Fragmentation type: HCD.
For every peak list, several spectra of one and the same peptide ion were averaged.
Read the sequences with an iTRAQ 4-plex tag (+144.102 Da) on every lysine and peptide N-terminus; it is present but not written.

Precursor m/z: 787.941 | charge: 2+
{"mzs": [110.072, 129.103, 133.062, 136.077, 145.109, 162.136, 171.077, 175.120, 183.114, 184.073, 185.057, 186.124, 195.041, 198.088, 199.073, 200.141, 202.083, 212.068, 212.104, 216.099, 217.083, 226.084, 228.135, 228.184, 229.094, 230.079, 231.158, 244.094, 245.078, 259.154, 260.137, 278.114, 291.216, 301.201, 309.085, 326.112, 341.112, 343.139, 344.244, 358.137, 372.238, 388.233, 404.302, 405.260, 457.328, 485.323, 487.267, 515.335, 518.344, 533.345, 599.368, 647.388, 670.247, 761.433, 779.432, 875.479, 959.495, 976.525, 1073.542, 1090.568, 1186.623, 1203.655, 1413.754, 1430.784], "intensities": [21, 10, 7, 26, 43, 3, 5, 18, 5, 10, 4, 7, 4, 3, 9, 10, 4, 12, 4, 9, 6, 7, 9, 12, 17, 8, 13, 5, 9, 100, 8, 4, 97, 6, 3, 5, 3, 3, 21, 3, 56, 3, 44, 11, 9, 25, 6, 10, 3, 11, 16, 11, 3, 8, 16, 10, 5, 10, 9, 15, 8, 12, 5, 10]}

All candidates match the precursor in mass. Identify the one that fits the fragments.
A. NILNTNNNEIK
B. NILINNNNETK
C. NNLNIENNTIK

A
b and y ions that find a matching peak: 13 for A, 6 for B and 3 for C.

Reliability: confident, 99%
Ions assigned:
259.154: b1
291.216: y1
372.238: b2
404.302: y2
145.109: intact tag
485.323: b3
344.244: a2
229.094: int. NN
779.432: p-NH3++
599.368: b4
1090.568: y8
231.158: a1
1203.655: y9
647.388: y4
533.345: y3
875.479: y6
515.335: y3-H2O
200.141: int. LN-CO
976.525: y7
216.099: int. NT
228.135: int. LN
1073.542: y8-NH3
457.328: a3
1186.623: y9-NH3
761.433: y5
226.084: int. NE-H2O
959.495: y7-NH3
244.094: int. NE
358.137: int. NNE
198.088: int. NT-H2O
343.139: int. NNN